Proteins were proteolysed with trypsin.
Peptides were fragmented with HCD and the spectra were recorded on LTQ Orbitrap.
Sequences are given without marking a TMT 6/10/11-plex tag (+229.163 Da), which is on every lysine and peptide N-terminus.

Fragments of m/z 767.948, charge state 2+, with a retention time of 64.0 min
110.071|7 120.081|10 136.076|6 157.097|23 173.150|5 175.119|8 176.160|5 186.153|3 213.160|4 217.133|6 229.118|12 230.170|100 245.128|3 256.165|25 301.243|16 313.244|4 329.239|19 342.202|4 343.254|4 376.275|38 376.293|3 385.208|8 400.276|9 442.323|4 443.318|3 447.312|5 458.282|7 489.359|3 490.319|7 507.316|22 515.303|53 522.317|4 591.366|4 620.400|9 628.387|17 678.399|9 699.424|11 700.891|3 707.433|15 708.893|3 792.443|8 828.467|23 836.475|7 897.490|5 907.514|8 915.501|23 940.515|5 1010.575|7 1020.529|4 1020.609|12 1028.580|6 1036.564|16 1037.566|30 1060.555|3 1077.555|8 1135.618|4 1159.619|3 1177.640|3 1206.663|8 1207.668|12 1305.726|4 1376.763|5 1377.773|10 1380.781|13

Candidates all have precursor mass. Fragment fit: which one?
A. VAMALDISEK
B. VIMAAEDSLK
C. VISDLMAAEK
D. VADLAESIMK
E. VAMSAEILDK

D, that is, VADLAESIMK.

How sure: very strong, 99%
Identified fragments: 230.170 tag ion; 515.303 b3; 376.275 y1; 828.467 b6; 915.501 b7; 507.316 y2; 329.239 b1; 628.387 b4; 301.243 a1; 707.433 y4; 229.118 internal DL; 699.424 b5; 400.276 b2; 620.400 y3; 907.514 y6; 1206.663 y9; 836.475 y5; 1010.575 b8-H2O; 217.133 internal IM-CO; 1028.580 b8; 897.490 b7-H2O; 1135.618 y8; 245.128 internal IM; 1159.619 b9